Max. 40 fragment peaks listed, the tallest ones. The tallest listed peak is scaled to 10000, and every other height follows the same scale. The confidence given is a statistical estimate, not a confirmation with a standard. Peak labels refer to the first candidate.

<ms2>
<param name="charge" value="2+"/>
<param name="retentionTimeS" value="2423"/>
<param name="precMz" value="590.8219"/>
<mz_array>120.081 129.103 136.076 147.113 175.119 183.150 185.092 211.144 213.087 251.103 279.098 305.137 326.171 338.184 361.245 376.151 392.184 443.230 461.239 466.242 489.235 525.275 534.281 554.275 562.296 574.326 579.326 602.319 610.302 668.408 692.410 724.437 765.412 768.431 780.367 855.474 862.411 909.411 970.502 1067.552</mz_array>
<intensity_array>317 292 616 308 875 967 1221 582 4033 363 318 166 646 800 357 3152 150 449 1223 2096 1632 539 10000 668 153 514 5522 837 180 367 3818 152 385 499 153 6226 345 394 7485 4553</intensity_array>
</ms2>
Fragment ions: [(175.119, "y1 +R"), (338.184, "y2 +Y"), (466.242, "y3 +Q"), (579.326, "y4 +L"), (692.410, "y5 +L"), (855.474, "y6 +Y"), (970.502, "y7 +D"), (1067.552, "y8 +P"), (534.281, "y8²⁺"), (211.144, "b2 +IP"), (326.171, "b3 +D"), (489.235, "b4 +Y"), (602.319, "b5 +L"), (562.296, "y4-NH3"), (525.275, "y8-H2O²⁺"), (183.150, "a2"), (461.239, "a4"), (574.326, "a5"), (185.092, "PD-CO internal"), (213.087, "PD internal"), (251.103, "DY-CO internal"), (279.098, "DY internal"), (376.151, "PDY internal"), (392.184, "DYL internal"), (136.076, "imm Y")]
Top hit: IPDYLLQYR
Reliability: 0.99
Modifications: none
Chemical formula: C56H85N13O15
Theoretical neutral mass: 1179.6288 Da
Cleavages seen: 8 of 8
Neutral mass: 1179.629 Da
Residues whose order the peaks leave open: none

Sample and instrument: Organism of origin: Homo sapiens. Fragmentation by HCD.